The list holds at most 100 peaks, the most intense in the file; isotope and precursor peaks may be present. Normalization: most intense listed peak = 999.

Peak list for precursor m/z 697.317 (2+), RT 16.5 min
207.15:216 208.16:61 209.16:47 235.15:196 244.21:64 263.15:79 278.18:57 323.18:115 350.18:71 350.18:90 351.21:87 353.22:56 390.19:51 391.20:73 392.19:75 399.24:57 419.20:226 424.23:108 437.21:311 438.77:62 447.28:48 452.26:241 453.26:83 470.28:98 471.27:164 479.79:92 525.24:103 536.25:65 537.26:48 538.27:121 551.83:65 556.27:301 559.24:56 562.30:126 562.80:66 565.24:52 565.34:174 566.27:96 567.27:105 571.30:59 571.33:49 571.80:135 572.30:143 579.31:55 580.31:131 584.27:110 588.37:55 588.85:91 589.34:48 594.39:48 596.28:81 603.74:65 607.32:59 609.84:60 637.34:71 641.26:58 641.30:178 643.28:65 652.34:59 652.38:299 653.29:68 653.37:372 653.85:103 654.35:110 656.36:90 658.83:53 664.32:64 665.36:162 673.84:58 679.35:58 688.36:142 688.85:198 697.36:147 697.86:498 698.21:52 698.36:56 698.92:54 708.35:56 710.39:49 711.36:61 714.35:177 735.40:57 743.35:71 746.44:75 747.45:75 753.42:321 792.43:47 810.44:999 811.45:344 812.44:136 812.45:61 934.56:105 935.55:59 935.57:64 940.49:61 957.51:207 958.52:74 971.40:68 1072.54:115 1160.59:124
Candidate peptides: {"SFSDFGTSLTM(ox)GK": "99%"}
Molecular formula: C60H92N14O22S | Theoretical neutral mass: 1392.6231 Da | Share of listed intensity explained: 45% | Bonds covered: 10 of 12 | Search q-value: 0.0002 | From protein: Uncharacterized protein YJL132W (YJL132W, P47014) | Precursor neutral mass: 1392.619 Da
Assigned peaks:
  351.21 y3
  452.26 y4
  565.34 y5
  652.38 y6
  753.42 y7
  810.44 y8
  957.51 y9
  1072.54 y10
  580.31 y11++
  653.85 y12++
  235.15 b2
  437.21 b4
  584.27 b5
  641.30 b6
  735.40 y7-H2O
  792.43 y8-H2O
  940.49 y9-NH3
  419.20 b4-H2O
  207.15 a2
  556.27 a5
  714.35 a7
  688.36 precursor-H2O++
  453.26 y4 13C
  653.29 y6 13C
  811.45 y8 13C
  958.52 y9 13C

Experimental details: The sample material stems from Saccharomyces cerevisiae. Conditions of this sample: strain: BY4741; material: isolated vacuoles; genotype: wild type; time: stationary phase. Digestion of the proteins employed trypsin. Low-resolution MS/MS; allow 0.5 m/z on fragment masses.